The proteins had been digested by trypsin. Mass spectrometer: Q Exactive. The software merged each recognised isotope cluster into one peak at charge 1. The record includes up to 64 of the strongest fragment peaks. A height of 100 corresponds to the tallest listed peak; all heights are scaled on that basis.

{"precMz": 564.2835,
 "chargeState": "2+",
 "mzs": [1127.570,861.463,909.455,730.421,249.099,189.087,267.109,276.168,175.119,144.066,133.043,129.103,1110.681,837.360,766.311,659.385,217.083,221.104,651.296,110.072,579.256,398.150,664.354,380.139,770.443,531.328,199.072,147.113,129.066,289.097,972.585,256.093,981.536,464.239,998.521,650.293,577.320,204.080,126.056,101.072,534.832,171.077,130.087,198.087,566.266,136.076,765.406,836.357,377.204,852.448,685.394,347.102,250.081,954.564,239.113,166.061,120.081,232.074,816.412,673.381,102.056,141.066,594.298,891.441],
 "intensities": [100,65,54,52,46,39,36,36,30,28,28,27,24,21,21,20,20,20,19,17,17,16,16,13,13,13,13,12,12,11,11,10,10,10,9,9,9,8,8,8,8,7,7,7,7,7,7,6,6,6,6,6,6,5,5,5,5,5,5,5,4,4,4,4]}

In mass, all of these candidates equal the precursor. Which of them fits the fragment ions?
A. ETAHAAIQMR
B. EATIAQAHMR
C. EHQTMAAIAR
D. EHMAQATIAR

Which one? D, EHMAQATIAR. Matching b and y ions: 2 for A, 3 for B, 4 for C and 8 for D.

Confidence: near certain, 99%
Fragment matches:
parent: 1127.57
y_8: 861.46
y_7: 730.42
b_2-H2O: 249.10
b_2: 267.11
y_1: 175.12
y_6: 659.39
Imm-H: 110.07
b_3: 398.15
b_3-H2O: 380.14
y_5: 531.33
y_9: 998.52
Imm-Q: 101.07
a_2: 239.11
a_1: 102.06